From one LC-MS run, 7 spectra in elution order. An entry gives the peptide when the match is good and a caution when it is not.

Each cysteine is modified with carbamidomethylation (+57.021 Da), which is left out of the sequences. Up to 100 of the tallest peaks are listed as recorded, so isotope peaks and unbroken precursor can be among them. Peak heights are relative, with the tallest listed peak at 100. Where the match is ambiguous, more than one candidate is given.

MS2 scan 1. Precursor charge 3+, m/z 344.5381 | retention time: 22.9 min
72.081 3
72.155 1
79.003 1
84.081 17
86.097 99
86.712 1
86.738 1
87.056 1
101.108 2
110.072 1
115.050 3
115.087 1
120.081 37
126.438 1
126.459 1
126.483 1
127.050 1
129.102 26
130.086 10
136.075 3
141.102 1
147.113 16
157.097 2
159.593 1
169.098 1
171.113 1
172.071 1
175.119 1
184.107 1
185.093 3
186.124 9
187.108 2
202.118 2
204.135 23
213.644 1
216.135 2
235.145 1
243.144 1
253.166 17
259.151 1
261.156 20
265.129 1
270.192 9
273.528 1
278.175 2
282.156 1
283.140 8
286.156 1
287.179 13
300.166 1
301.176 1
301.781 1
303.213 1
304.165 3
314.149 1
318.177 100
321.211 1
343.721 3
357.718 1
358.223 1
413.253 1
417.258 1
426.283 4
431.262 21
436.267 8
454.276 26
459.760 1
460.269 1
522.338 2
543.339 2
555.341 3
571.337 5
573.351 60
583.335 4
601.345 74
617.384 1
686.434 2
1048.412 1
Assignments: 147.113 -> y1 | 204.135 -> y2 | 431.262 -> y4 | 216.135 -> y4(2+) | 601.345 -> b5 | 301.176 -> b5(2+) | 129.102 -> y1-H2O | 130.086 -> y1-NH3 | 186.124 -> y2-H2O | 187.108 -> y2-NH3 | 413.253 -> y4-H2O | 583.335 -> b5-H2O | 573.351 -> a5 | 72.081 -> immonium V | 84.081 -> immonium K-NH3 | 101.108 -> immonium K
Hits: {"ASKWKVQGK": "tentative, 50%"}

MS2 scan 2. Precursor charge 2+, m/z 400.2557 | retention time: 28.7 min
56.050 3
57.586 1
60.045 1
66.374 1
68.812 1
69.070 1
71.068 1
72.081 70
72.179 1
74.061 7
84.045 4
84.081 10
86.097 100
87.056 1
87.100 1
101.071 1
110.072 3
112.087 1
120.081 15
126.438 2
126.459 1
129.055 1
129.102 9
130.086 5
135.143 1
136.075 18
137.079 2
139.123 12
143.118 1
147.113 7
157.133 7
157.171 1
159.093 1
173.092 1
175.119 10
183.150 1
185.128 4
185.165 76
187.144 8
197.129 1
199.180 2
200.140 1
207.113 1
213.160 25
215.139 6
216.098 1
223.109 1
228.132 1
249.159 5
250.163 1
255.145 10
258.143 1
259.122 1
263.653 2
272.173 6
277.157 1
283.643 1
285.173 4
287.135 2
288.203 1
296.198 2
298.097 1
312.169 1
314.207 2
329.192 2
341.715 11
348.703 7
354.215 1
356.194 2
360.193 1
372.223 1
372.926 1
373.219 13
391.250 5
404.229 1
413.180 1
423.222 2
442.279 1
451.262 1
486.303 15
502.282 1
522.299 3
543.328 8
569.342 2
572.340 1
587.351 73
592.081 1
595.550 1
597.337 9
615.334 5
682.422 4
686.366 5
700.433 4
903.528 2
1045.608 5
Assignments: 175.119 -> y1 | 272.173 -> y2 | 373.219 -> y3 | 486.303 -> y4 | 587.351 -> y5 | 700.433 -> y6 | 213.160 -> b2 | 314.207 -> b3 | 255.145 -> y2-NH3 | 356.194 -> y3-NH3 | 569.342 -> y5-H2O | 285.173 -> y5-H2O(2+) | 682.422 -> y6-H2O | 341.715 -> y6-H2O(2+) | 296.198 -> b3-H2O | 185.165 -> a2 | 391.250 -> prec-H2O(2+) | 187.144 -> internal-LT-CO | 197.129 -> internal-LT-H2O | 215.139 -> internal-LT | 72.081 -> immonium V | 74.061 -> immonium T | 86.097 -> immonium L/I | 112.087 -> immonium R-NH3 | 87.100 -> immonium L/I M+1
Hits: {"VLTLTPR": "good, 95%"}
Mods: none
Chemical formula: C36H66N10O10
Explained intensity: 70%
Protein's organism: Sordaria macrospora
Stretches of unproven order: none

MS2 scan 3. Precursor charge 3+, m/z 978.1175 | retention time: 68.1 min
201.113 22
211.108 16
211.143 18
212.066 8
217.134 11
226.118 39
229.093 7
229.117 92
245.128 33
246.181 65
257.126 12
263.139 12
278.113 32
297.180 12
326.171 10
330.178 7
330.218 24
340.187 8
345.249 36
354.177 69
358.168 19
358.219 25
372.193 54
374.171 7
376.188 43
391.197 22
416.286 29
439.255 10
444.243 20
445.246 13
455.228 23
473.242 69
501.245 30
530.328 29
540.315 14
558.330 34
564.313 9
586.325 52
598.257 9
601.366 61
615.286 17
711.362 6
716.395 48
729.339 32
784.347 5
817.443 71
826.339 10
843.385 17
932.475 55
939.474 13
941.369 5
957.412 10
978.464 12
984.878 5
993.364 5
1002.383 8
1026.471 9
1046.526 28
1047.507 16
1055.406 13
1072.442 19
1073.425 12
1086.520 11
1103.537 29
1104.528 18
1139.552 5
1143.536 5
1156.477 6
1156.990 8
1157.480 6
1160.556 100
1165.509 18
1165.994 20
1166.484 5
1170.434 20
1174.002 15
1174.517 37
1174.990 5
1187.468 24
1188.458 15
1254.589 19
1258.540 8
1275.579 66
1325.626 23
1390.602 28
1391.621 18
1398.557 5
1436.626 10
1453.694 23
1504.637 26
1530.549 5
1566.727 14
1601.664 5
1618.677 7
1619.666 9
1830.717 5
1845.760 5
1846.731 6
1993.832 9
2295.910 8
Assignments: none
Hits: unidentified
Several fragments fit a peptide of similar m/z: YNIIQADLEDAYSSQVK (2+, m/z 978.98): 246.181 -> y2 | 278.113 -> b2 | 391.197 -> b3 | 1026.471 -> y9 | 1139.552 -> y10 | 1254.589 -> y11 | 1325.626 -> y12

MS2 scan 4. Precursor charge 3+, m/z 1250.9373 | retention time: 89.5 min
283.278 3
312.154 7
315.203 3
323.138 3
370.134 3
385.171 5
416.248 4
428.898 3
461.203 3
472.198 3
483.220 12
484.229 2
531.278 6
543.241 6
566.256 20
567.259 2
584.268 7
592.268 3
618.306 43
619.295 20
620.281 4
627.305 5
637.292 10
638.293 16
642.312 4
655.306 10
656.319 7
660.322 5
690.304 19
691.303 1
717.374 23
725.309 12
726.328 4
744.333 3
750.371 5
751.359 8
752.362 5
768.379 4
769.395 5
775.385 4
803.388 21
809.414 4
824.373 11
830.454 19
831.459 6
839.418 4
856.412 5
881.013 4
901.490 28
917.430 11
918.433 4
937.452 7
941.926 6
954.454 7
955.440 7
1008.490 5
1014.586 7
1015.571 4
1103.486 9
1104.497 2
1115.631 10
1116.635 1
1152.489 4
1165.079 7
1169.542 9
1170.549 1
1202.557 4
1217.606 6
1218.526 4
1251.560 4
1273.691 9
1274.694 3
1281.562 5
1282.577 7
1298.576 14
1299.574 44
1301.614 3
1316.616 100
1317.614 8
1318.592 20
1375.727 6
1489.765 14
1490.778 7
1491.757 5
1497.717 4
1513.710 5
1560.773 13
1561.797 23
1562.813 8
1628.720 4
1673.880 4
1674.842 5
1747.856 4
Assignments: none
Hits: unassigned

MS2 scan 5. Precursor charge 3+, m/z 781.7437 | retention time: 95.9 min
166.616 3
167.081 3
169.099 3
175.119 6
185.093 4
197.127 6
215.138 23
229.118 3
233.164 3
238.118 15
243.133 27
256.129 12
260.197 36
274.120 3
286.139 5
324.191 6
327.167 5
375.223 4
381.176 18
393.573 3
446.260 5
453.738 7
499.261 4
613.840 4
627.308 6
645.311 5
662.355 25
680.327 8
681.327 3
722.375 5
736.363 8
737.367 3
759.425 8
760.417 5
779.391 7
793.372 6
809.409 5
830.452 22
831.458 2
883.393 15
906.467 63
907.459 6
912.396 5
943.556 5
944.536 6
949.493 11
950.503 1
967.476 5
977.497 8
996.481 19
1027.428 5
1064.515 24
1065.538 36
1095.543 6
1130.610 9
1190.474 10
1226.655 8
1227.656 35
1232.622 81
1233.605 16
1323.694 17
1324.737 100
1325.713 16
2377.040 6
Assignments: none
Hits: unknown

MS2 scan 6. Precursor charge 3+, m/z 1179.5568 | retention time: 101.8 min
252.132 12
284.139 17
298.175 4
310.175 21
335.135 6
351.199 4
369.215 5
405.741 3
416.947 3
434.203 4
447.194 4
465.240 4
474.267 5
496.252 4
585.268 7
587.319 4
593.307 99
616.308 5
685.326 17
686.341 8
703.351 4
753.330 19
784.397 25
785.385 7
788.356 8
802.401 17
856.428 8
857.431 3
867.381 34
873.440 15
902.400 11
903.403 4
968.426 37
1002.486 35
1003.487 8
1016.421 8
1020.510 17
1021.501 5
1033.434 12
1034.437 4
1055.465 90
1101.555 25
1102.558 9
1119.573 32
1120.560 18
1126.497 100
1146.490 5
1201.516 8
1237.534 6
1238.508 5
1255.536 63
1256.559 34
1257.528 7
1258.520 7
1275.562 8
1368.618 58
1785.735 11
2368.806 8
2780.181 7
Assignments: none
Hits: no confident match
Several fragments fit a peptide of similar m/z: VGYNPATVAFVPISGFNGDNM(ox)LEASTNCPWYK (3+, m/z 1179.22): 310.175 -> y2 | 434.203 -> b4 | 496.252 -> y3 | 593.307 -> y4 | 867.381 -> y6 | 873.440 -> b9 | 968.426 -> y7 | 1020.510 -> b10 | 1055.465 -> y8 | 1126.497 -> y9 | 1255.536 -> y10 | 1368.618 -> y11

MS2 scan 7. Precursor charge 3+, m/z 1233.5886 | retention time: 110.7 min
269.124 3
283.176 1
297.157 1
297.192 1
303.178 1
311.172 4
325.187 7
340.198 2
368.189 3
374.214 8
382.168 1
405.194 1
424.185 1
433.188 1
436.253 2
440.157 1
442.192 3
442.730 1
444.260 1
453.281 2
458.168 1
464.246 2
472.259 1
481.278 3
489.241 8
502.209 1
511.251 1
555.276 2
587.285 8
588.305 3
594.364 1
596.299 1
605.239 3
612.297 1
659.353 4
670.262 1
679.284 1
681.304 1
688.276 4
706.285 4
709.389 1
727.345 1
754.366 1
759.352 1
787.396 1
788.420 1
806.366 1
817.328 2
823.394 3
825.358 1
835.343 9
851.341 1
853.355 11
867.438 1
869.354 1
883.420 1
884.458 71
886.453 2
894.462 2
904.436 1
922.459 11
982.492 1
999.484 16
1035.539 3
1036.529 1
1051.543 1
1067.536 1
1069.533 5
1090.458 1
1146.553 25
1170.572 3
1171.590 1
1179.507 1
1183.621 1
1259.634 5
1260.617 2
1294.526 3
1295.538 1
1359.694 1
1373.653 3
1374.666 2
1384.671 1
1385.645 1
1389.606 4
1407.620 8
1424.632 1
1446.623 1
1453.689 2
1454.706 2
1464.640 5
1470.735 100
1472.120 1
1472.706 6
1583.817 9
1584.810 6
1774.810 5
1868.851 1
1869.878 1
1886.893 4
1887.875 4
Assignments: none
Hits: no peptide assigned

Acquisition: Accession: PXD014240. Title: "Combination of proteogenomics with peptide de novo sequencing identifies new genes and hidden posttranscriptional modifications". Organism: Sordaria macrospora. The sample: strain: R19027 (wild type); genotype: wild type; genome: PRJNA391581; material: mycelium; time: 7 days; medium: BMM liquid medium; method: trypsin digestion, pH 8. Digestion protease: trypsin.